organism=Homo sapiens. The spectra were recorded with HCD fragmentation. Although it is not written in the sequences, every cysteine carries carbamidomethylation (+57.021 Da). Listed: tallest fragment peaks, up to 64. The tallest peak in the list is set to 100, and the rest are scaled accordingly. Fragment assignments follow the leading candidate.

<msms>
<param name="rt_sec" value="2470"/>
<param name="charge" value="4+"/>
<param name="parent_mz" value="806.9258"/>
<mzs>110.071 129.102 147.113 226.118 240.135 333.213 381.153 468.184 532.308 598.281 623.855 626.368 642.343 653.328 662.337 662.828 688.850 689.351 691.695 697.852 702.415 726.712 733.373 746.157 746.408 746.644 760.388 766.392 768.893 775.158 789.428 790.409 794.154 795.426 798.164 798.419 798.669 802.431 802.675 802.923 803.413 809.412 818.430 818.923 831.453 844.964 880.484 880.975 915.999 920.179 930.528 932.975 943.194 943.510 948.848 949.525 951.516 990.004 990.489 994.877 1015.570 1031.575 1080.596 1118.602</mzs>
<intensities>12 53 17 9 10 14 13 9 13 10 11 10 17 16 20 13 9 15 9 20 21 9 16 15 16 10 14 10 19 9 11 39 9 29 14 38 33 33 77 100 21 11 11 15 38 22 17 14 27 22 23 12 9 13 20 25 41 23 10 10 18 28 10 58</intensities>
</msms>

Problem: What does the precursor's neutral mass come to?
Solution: It is 3223.674 Da, since (m/z − 1.00728) × 4 gives that value.

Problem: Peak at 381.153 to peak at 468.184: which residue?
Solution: The match is serine (S): gap 87.031, residue mass 87.032.

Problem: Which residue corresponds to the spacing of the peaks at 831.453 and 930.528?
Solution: The two peaks differ by 99.075; this matches valine (V), residue mass 99.068.

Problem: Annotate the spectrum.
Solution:
147.113 → y(1)
333.213 → y(3)
532.308 → y(5)
702.415 → y(7)
831.453 → y(8)
930.528 → y(9)
1031.575 → y(10)
1118.602 → y(11)
623.855 → y(12)²⁺
795.426 → y(16)²⁺
844.964 → y(17)²⁺
880.484 → y(18)²⁺
915.999 → y(19)²⁺
951.516 → y(20)²⁺
1015.570 → y(21)²⁺
948.848 → y(30)³⁺
746.157 → y(31)⁴⁺
381.153 → b(3)
468.184 → b(4)
766.392 → b(7)
598.281 → b(12)²⁺
662.337 → b(13)²⁺
697.852 → b(14)²⁺
733.373 → b(15)²⁺
768.893 → b(16)²⁺
818.430 → b(17)²⁺
932.975 → b(20)²⁺
990.004 → b(21)²⁺
129.102 → y(1)-H2O
653.328 → b(13)-H2O²⁺
688.850 → b(14)-H2O²⁺
689.351 → b(14)-NH3²⁺
760.388 → b(16)-NH3²⁺
809.412 → b(17)-H2O²⁺
802.431 → precursor-H2O⁴⁺
802.675 → precursor-NH3⁴⁺
110.071 → imm(H)
746.408 → y(31)⁴⁺ 13C
802.923 → precursor-NH3⁴⁺ 13C

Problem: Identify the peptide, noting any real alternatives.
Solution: ENHSGKLGATAEKAAAVGTANKSTVEGIQASVK
Match confidence: 0.99
Alternatives: none close